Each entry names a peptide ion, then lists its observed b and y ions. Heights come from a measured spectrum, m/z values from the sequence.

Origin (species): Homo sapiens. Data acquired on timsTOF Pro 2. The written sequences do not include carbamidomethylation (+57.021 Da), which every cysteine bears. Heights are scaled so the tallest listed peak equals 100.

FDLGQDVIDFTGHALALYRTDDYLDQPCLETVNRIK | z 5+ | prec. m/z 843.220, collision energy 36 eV
263.103|49 b2
365.732|54 y6(2+)
376.187|100 b3
430.253|64 y7(2+)
433.208|46 b4
530.341|76 y4
561.267|46 b5
615.337|49 y10(2+)
629.409|42 y5
676.294|28 b6
679.366|44 y11(2+)
730.457|37 y6
775.362|38 b7
793.422|58 y13(2+)
815.399|41 b15(2+)
859.500|41 y7
888.446|21 b8
972.584|31 y8
988.991|59 b18(2+)
1132.614|14 y9
1229.667|10 y10
1314.124|25 b23(2+)
1357.726|9 y11
1384.208|14 y23(2+)
1428.180|30 b25(2+)

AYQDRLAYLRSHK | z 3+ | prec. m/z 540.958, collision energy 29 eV
371.204|35 y3
478.193|25 b4
527.305|55 y4
572.341|50 y9(2+)
625.836|43 b10(2+)
629.854|30 y10(2+)
634.294|37 b5
640.389|21 y5
669.352|26 b11(2+)
693.884|100 y11(2+)
737.881|84 b12(2+)
747.378|68 b6
775.415|38 y12(2+)
803.452|28 y6
818.416|32 b7
874.489|39 y7
981.479|14 b8
1094.563|28 b9

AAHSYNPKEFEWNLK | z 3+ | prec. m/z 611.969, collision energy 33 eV
280.140|37 b3
367.172|24 b4
374.240|44 y3
483.240|14 y7(2+)
499.738|100 b9(2+)
530.236|39 b5
560.319|34 y4
573.272|48 b10(2+)
595.814|33 y9(2+)
644.279|46 b6
652.835|8 y10(2+)
689.362|70 y5
730.833|36 b12(2+)
741.331|20 b7
777.883|48 y12(2+)
787.855|48 b13(2+)
836.430|47 y6
844.397|37 b14(2+)
846.412|52 y13(2+)
869.426|36 b8
965.473|47 y7
998.469|10 b9
1274.580|17 b11

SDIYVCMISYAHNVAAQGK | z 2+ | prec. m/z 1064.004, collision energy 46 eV
204.134|92 y2
316.150|61 b3
403.230|75 y4
474.267|98 y5
479.214|100 b4
573.336|79 y6
578.282|74 b5
687.378|95 y7
738.313|76 b6
824.437|76 y8
869.353|92 b7
895.474|59 y9
982.437|40 b8
1058.538|46 y10
1145.570|60 y11
1258.654|58 y12
1303.570|24 b11
1389.694|67 y13
1549.725|15 y14
1648.793|57 y15

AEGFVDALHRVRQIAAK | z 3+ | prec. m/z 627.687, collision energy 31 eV
201.087|10 b2
258.108|10 b3
402.271|3 y4
405.177|9 b4
504.245|9 b5
539.833|4 y9(2+)
596.375|9 y10(2+)
619.272|7 b6
631.894|19 y11(2+)
689.407|11 y12(2+)
738.942|38 y13(2+)
803.393|9 b8
812.476|16 y14(2+)
832.455|10 b15(2+)
840.986|100 y15(2+)
867.974|6 b16(2+)
905.508|8 y16(2+)